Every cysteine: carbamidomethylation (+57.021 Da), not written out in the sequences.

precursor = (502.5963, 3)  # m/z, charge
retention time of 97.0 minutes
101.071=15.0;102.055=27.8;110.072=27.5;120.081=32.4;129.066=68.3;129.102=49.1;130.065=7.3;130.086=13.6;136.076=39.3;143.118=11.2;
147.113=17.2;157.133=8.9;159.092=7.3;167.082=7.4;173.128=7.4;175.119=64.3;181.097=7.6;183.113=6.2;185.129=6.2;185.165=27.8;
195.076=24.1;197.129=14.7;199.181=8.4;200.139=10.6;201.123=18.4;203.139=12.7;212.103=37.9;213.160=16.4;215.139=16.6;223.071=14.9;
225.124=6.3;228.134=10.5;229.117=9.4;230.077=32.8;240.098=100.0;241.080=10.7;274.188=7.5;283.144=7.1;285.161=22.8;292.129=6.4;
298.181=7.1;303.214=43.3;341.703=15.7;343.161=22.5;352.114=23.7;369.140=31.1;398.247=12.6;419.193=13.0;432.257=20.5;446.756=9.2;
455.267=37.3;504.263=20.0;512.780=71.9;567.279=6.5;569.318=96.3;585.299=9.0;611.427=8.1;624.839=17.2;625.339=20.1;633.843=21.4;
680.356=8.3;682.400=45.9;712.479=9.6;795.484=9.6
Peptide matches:
- [Gln->pyro-Glu]-QQELDNLLHEKR (confident, 99%)
PTMs: cyclisation to pyroglutamate on the N-terminus; Monoisotopic mass: 1504.7634 Da; Mass error: +2.4 ppm; Explained intensity: 64%; Backbone bonds with an ion: 10 of 11; Neutral mass: 1504.767 Da
Annotated peaks:
- Imm-Q, 101.071
- Imm-E, 102.055
- Imm-H, 110.072
- y1, 175.119
- int(NL-28), 200.139
- int(LD-28), 201.123
- a2, 212.103
- b2-17, 223.071
- int(NL), 228.134
- int(LD), 229.117
- int(DN), 230.077
- b2, 240.098
- y4^2, 285.161
- y2, 303.214
- y5^2, 341.703
- int(LDN), 343.161
- b3-17, 352.114
- b3, 369.140
- y6^2, 398.247
- y3, 432.257
- y7-17^2, 446.756
- y7^2, 455.267
- y8-17^2, 504.263
- y8^2, 512.780
- y4, 569.318
- y10-18^2, 624.839
- y10-18^2 13C, 625.339
- y10^2, 633.843
- y5, 682.400
- y6, 795.484

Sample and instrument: Organism: Homo sapiens. Protease: trypsin. Fragmentation mode: HCD.